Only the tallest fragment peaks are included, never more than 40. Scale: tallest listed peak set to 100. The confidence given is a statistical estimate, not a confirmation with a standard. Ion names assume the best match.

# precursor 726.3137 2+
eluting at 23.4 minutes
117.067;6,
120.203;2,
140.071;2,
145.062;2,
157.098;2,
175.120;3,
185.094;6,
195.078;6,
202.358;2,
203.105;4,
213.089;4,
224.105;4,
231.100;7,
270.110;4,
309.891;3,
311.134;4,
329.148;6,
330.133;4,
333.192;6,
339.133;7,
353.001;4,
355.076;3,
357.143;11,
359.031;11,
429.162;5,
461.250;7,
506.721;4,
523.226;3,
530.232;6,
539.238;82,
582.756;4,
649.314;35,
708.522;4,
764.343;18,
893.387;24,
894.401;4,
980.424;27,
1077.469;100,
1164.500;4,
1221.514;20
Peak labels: int(GS-CO) at 117.07 | int(GS) at 145.06 | int(SP-CO) at 157.10 | y1 at 175.12 | int(SP) at 185.09 | a2 at 203.11 | b2-H2O at 213.09 | b2 at 231.10 | b3-H2O at 270.11 | int(GSPS) at 329.15 | y3 at 333.19 | b4-H2O at 357.14 | int(PSED) at 429.16 | y4 at 461.25 | y10-H2O(2+) at 530.23 | y10(2+) at 539.24 | y11(2+) at 582.76 | y6 at 649.31 | y7 at 764.34 | y8 at 893.39 | y9 at 980.42 | y10 at 1077.47 | y11 at 1164.50 | y12 at 1221.51
Proposed peptides: {"ETGSPSEDGMQSAR": "confident, 99%"}
Modified residues: none
Chemical formula: C55H90N18O26S
Theoretical neutral mass: 1450.5994 Da
Precursor error: +9.2 ppm
Share of listed intensity explained: 85%
Protein match: Periodic tryptophan protein 1 homolog (PWP1, Q13610)
Protein positions: 54-67
Species: Homo sapiens
Neutral mass: 1450.613 Da
Residues the ladder does not order: E1-T2, G9-M10, S12-A13

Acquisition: The sample material stems from Homo sapiens. Note that fragmentation was by HCD.